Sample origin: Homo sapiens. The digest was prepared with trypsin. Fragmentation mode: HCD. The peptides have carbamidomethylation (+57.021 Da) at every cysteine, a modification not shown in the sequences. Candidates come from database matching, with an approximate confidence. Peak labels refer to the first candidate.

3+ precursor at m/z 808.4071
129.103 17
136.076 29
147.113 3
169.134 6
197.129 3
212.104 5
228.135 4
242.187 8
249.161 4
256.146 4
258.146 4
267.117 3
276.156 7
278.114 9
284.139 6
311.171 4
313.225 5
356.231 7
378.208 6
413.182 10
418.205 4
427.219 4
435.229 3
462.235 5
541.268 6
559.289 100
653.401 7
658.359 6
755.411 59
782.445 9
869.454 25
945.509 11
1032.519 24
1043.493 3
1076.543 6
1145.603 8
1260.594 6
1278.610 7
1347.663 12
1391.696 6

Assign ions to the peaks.
mz,ion
129.103,y1-H2O
136.076,immonium Y
147.113,y1
169.134,PV-CO internal
197.129,PV internal
212.104,NP internal
242.187,b2
256.146,PW-CO internal
258.146,y2-H2O
276.156,y2
278.114,YN internal
284.139,PW internal
311.171,NPV internal
356.231,b3
378.208,y6++
413.182,PWE internal
427.219,PTVE internal
435.229,y7++
462.235,y3
559.289,y4
653.401,b6
658.359,y5
755.411,y6
782.445,b7
869.454,y7
945.509,b8
1032.519,y8
1076.543,b9
1145.603,y9
1260.594,b11-H2O
1278.610,b11
1347.663,y11
1391.696,b12

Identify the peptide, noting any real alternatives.
LKNPTVEYMN[Deamidated]SIYNPVPWEK (prob. 99%)

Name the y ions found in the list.
y1, y2, y3, y4, y5, y6, y7, y8, y9 and y11.

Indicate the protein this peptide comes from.
Protein arginine N-methyltransferase 3 (PRMT3, O60678), residues 98 to 117.

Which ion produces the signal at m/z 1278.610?
The signal at m/z 1278.610 corresponds to b11, namely the first 11 residues (LKNPTVEYMNS), charge 1+.